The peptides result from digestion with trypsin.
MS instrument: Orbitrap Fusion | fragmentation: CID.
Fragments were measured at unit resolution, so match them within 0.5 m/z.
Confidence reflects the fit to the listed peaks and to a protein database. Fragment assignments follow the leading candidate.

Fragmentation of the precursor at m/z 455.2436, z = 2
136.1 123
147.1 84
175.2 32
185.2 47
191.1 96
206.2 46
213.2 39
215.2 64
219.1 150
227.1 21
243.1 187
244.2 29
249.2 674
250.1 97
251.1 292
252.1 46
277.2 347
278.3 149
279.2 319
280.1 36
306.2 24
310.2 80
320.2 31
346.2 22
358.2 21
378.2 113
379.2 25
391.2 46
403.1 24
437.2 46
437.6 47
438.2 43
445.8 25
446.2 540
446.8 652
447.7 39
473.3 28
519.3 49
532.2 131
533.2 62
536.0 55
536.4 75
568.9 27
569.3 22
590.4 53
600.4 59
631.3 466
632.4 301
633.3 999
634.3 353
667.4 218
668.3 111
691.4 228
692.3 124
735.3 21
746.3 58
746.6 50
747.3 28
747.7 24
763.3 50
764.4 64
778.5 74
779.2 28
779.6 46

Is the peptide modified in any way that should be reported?
No modification to report.

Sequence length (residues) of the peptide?
The peptide is 7 residues long.

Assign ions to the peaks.
mz,ion
147.1,y1+
633.3,y5+
277.2,b2+
763.3,b6+
249.2,a2+
446.2,p-H2O++
634.3,y5+ isotope

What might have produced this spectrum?
YLNQLMK
Estimated probability: 0.99
Competing matches: n/a

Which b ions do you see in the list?
b2 and b6.

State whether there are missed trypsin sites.
None.

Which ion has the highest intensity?
m/z 633.3: y5+, the last 5 residues (NQLMK), charge 1+.

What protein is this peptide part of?
Phosphoribosyltransferase domain-containing protein (AB1Y20_004650, A0AB34IZE1), residues 27 to 33.